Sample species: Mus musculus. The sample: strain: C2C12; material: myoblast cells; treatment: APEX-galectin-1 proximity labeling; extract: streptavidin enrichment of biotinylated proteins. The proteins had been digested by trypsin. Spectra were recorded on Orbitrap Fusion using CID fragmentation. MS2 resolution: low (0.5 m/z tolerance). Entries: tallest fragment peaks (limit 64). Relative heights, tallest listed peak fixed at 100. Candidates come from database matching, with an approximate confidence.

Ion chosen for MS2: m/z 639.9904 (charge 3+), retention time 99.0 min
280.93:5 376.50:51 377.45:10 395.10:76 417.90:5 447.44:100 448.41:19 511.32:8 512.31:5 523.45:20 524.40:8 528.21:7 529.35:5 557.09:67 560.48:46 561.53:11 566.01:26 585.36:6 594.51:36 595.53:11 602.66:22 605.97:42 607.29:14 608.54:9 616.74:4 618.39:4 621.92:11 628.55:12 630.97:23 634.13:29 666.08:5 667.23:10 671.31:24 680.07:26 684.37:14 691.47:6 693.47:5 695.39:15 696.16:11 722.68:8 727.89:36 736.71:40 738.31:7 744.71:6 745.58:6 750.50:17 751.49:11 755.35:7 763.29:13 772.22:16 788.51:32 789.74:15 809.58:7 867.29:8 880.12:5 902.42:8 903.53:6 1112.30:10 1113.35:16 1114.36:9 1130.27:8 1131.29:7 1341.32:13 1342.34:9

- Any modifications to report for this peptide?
  Yes - a TMT 6/10/11-plex tag on K15.

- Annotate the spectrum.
  280.93: y3^2+, 376.50: y1, 377.45: y1 13C, 395.10: y5^2+, 417.90: b8-18^2+, 447.44: y2, 448.41: y2 13C, 511.32: b5-18, 557.09: b10-18^2+, 560.48: y3, 561.53: y3 13C, 566.01: b10^2+, 602.66: y8^2+, 634.13: precursor-18^3+, 680.07: b12^2+, 691.47: y4, 695.39: y10^2+, 736.71: b13^2+, 772.22: b14^2+, 788.51: y5, 809.58: y12^2+, 867.29: y13^2+

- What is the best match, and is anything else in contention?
  QGDEVSVHYDPMIAK[TMT6plex], near certain

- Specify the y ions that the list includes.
  y1, y2, y3, y4, y5, y8, y10, y12 and y13.

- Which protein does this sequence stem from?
  Methylcrotonoyl-CoA carboxylase subunit alpha, mitochondrial (Mccc1, Q99MR8), residues 418 to 432.

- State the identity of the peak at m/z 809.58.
  At m/z 809.58 the ion is y12^2+, which denotes the last 12 residues (EVSVHYDPMIAK), charge 2+.